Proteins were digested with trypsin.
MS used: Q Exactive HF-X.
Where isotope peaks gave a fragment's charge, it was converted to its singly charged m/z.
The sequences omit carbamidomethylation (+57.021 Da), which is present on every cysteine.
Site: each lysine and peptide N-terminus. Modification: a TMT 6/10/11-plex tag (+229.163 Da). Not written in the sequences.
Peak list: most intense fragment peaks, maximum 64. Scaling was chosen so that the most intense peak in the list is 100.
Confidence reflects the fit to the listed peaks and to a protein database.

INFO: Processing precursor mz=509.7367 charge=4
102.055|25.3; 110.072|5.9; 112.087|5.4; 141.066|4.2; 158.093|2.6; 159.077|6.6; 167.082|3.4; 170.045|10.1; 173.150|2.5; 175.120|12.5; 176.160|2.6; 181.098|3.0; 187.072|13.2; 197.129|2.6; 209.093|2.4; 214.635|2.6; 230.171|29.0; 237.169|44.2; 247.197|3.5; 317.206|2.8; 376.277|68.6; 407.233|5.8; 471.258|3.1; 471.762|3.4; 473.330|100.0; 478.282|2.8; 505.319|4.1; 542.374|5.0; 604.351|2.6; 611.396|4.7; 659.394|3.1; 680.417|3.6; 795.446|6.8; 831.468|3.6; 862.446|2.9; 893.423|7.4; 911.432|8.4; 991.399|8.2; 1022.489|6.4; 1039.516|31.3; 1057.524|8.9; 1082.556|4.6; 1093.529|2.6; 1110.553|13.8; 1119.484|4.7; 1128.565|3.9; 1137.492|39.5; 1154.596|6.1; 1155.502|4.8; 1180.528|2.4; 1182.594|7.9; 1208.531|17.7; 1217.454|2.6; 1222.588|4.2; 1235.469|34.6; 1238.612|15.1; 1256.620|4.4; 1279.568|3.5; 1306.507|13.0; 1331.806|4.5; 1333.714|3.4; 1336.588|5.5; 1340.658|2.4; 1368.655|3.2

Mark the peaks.
376.277 y_1
473.330 y_2
237.169 y_2++
659.394 y_4
542.374 b_2
991.399 b_5
1235.469 b_7
1306.507 b_8
611.396 b_3-H3PO4
893.423 b_5-H3PO4
1137.492 b_7-H3PO4
1217.454 b_7-H2O
1208.531 b_8-H3PO4
1279.568 b_9-H3PO4
1336.588 b_10-H3PO4
159.077 int DA-CO
187.072 int DA
102.055 immonium E
112.087 immonium R-NH3
230.171 tag ion

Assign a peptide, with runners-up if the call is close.
RRS[+79.9663]S[+79.9663]DEDAAGEPK, 0.99

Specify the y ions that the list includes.
y1, y2 and y4.